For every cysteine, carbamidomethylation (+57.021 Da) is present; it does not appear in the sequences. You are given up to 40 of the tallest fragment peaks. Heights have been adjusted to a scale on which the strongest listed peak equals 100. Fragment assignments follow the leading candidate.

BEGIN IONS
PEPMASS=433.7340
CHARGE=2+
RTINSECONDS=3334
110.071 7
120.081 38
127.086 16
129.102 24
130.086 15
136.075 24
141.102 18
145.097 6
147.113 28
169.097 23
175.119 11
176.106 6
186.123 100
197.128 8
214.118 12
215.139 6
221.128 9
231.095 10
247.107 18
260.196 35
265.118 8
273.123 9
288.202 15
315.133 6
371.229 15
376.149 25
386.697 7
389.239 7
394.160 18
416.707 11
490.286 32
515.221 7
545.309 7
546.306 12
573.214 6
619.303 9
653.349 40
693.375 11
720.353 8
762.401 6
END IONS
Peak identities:
147.113  y1+
260.196  y2+
389.239  y3+
490.286  y4+
653.349  y5+
214.118  b2+
720.353  b6+
129.102  y1-H2O+
130.086  y1-NH3+
371.229  y3-H2O+
186.123  a2+
231.095  internal TE
247.107  internal YT-H2O
265.118  internal YT
376.149  internal YTE-H2O
394.160  internal YTE
136.075  Imm-Y
Assignment: NVYTEIK 99%
Modifications: none | Chemical formula: C39H63N9O13 | Theoretical neutral mass: 865.4545 Da | Share of listed intensity explained: 62% | Measured neutral mass: 865.453 Da | Order not shown by the fragments: N1-V2

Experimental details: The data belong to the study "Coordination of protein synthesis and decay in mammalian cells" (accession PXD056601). Derived from Mus musculus. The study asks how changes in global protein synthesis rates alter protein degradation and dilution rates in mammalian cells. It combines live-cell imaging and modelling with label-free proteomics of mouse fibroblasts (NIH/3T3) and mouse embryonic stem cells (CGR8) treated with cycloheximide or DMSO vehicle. Proteins were subjected to digestion with trypsin. MS2 spectra: HCD, acquired on Orbitrap Exploris 480.